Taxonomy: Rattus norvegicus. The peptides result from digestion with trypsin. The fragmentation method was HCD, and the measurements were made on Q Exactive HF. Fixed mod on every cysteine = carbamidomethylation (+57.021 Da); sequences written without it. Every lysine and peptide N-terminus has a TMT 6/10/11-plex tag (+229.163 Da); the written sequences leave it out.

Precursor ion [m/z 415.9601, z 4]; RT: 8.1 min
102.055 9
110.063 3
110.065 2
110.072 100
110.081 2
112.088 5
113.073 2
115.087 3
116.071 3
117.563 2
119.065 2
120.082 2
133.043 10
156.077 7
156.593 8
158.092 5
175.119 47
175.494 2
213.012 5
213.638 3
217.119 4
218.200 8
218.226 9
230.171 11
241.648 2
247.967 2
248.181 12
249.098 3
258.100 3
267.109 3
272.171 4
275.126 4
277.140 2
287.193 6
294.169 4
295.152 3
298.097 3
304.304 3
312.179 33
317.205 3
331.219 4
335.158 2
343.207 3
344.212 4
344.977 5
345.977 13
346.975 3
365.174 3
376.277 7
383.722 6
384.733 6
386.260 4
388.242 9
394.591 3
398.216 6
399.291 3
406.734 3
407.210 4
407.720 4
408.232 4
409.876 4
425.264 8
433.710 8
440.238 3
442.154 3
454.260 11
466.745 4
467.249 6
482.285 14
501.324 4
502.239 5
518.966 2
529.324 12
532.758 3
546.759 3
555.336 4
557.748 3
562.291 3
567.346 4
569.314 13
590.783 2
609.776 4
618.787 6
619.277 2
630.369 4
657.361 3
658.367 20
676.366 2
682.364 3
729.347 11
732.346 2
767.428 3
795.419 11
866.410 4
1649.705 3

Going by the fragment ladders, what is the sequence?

The precursor's neutral mass is 1659.811 Da, given m/z 415.9601 and charge 4+.

y ions read from the C-terminal end; the starting point is water plus a proton (19.018):
y1 175.119: +156.101 = R
y2 312.179: +137.060 = H
y3 425.264: +113.085 = L/I
y4 482.285: +57.021 = G
y5 569.314: +87.029 = S
y6 729.347: +160.033 = C(+57.02)
y7 866.410: +137.063 = H
Interval from the last y ion to the full peptide (MH+): 794.41 = a gap, left open

The b ladder begins at 1.007 (a proton) and is read from the N-terminus:
b1 287.193: +286.186 = G with the terminal +229.16
b3 529.324: +242.131 = perhaps E + L/I (order unknown)
b4 658.367: +129.043 = E
b5 795.419: +137.052 = H

Reading, N- to C-terminus: G<gap 242.131>EHHCSGLHR (unresolved stretches are given as masses). Mass does not tell L from I, so L stands for either.

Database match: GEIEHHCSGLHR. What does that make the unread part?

242.131: EI, 242.127 by calculation
Peptide mass: 1659.810 Da (calculated).

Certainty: near certain, 99%
Assignments: 175.119 y(1), 312.179 y(2), 156.593 y(2)^2+, 425.264 y(3), 482.285 y(4), 241.648 y(4)^2+, 569.314 y(5), 729.347 y(6), 365.174 y(6)^2+, 866.410 y(7), 433.710 y(7)^2+, 502.239 y(8)^2+, 335.158 y(8)^3+, 287.193 b(1), 529.324 b(3), 658.367 b(4), 795.419 b(5), 398.216 b(5)^2+, 466.745 b(6)^2+, 546.759 b(7)^2+, 618.787 b(9)^2+, 158.092 y(1)-NH3, 294.169 y(2)-H2O, 295.152 y(2)-NH3, 408.232 y(3)-NH3, 557.748 y(9)-H2O^2+, 609.776 b(9)-H2O^2+, 388.242 a(2), 501.324 a(3), 630.369 a(4), 767.428 a(5), 249.098 internal-EH-H2O, 267.109 internal-EH, 275.126 internal-HH, 298.097 internal-HC, 442.154 internal-HCSG, 102.055 imm(E), 110.072 imm(H), 112.088 imm(R-NH3), 133.043 imm(C(cam)), 230.171 cleaved tag